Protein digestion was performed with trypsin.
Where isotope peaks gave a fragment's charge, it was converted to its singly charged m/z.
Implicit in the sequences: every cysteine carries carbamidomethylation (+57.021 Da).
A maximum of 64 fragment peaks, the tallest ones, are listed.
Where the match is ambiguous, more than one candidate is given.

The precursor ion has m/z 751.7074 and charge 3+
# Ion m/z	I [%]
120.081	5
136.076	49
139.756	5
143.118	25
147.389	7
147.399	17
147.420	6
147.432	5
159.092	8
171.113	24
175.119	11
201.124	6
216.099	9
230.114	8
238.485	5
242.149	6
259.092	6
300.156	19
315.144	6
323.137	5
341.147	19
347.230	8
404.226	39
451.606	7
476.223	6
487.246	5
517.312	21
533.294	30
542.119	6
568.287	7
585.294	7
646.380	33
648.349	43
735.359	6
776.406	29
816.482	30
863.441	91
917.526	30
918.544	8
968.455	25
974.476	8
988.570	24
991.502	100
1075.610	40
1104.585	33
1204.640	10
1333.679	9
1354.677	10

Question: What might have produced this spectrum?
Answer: QTQINWQSYLQSQMITQR
Confidence: almost certain
Alternative assignments: none close

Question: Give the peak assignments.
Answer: y1 175.12 | y3 404.23 | y4 517.31 | y5 648.35 | y6 776.41 | y7 863.44 | y8 991.50 | y9 1104.59 | y11 1354.68 | b2 230.11 | b5 585.29 | y8-NH3 974.48 | y8-H2O^2 487.25 | b3-NH3 341.15 | b8-H2O 968.46 | int. QS 216.10 | int. QI 242.15 | int. WQ 315.14 | immonium Y 136.08 | immonium W 159.09

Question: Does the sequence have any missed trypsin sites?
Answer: The peptide contains none.

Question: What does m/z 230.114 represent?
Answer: Ion: b2. m/z: 230.114. Corresponds to the first 2 residues (QT), charge 1+.